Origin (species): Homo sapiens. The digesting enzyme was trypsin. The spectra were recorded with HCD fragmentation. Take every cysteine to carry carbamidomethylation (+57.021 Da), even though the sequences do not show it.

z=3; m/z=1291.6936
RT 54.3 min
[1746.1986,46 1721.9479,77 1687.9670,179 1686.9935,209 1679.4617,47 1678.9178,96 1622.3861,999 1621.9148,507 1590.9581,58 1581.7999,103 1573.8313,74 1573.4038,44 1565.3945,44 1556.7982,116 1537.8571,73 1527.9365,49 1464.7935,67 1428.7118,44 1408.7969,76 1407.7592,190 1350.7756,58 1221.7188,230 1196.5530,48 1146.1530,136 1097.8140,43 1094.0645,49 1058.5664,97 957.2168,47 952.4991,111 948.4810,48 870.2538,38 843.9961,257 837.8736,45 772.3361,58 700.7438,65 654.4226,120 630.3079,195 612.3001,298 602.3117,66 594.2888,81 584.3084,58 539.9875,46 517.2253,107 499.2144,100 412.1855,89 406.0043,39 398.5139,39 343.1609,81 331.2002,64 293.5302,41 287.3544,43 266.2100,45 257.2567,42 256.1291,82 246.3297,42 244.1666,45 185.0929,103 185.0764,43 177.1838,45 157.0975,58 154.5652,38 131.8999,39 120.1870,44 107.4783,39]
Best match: SPASSSLPAFLPTTHSPPGPQQPPASLPGLTAQPLLSPK selected as M+1 (fairly high)
Chemical formula: C176H279N45O53
Calculated monoisotopic mass: 3871.0520 Da
Matched intensity: 41%
Bond coverage: 14 of 38
Protein match: Tensin-1 (TNS1, Q9HBL0)
Protein's organism: Homo sapiens
Residues whose order the peaks leave open: S1-P2, P8-A9, F10-L11, P12-S16, P17-Q22, P23-L27, P28-Q33, P34-L36, P38-K39
Ions assigned: 244.1666 is y2, 331.2002 is y3, 654.4226 is y6, 1221.7188 is y12, 1686.9935 is y17, 843.9961 is y17^2, 1146.1530 is y23^2, 1407.7592 is y28^2, 1537.8571 is y30^2, 1721.9479 is y34^2, 185.0929 is b2, 256.1291 is b3, 343.1609 is b4, 517.2253 is b6, 630.3079 is b7, 1058.5664 is b11, 1581.7999 is b16, 412.1855 is b5-H2O, 499.2144 is b6-H2O, 612.3001 is b7-H2O, 157.0975 is a2